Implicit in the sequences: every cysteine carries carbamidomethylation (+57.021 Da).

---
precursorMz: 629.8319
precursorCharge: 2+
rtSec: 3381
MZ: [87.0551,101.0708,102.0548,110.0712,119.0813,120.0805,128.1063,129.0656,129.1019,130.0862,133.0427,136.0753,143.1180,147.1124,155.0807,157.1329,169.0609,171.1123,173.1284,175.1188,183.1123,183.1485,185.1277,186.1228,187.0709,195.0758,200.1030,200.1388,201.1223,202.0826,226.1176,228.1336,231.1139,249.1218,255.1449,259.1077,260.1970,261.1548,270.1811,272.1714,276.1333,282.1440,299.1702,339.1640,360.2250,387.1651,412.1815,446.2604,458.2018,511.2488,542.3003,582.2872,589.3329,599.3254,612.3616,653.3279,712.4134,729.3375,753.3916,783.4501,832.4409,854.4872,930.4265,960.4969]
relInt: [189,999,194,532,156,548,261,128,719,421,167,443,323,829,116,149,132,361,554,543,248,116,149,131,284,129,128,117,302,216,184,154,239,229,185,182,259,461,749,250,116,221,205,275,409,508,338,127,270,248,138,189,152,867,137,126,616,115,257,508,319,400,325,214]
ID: EFQAALGGNVPR
Probability correct: 99%
Alternatives: none found
Molecular formula: C55H87N17O17 | Error: +2.1 ppm | Intensity explained: 36% | Backbone bonds with an ion: 7 of 11 | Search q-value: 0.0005 | From protein: Exostosin-like 3 (EXTL3, O43909) | Residues: 649-660 | Taxon: Homo sapiens | Order taken from the database: E1-Q3, G8-V10
Fragment ions: imm N (87.0551); imm Q (101.0708); a(1) (102.0548); imm F (120.0805); y(1) (175.1188); LGG internal (228.1336); a(2) (249.1218); y(2)-NH3 (255.1449); b(2)-H2O (259.1077); y(2) (272.1714); ALGG internal (299.1702); b(3)-H2O (387.1651); b(4)-H2O (458.2018); y(5) (542.3003); y(6) (599.3254); y(7) (712.4134); y(8) (783.4501); y(9) (854.4872)

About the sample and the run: Species in the dataset: Caenorhabditis elegans and Homo sapiens. Proteins were cut into peptides with trypsin. Fragmentation: HCD; instrument: Q Exactive HF.